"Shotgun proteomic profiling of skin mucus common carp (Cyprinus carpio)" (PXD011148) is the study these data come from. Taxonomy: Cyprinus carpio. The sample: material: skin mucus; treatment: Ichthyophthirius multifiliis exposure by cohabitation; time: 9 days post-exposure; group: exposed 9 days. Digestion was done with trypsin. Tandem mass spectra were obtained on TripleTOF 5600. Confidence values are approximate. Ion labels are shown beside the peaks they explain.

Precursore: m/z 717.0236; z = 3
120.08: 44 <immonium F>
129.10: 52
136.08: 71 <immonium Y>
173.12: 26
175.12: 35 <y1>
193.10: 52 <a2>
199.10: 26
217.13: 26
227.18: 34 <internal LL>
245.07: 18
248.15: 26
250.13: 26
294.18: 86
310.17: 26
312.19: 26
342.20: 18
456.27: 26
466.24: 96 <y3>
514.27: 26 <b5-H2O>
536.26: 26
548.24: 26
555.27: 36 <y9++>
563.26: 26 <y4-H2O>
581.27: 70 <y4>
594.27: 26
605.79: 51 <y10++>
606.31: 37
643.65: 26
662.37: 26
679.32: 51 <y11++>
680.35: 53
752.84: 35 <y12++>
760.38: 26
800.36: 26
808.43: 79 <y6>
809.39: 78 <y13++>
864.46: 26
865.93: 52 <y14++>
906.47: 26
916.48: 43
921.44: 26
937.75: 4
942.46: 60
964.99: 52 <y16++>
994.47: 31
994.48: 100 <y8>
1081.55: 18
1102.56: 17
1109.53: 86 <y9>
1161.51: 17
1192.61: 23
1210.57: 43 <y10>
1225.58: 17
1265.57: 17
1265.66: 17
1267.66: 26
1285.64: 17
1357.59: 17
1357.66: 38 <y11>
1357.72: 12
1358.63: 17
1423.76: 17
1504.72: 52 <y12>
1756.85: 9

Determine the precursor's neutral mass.
2148.049 Da. Working: subtract the proton mass 1.00728 from the m/z, then multiply by 3.

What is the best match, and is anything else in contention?
GYPTLLFFTDGEKVDQYR
Match confidence: secure, 99%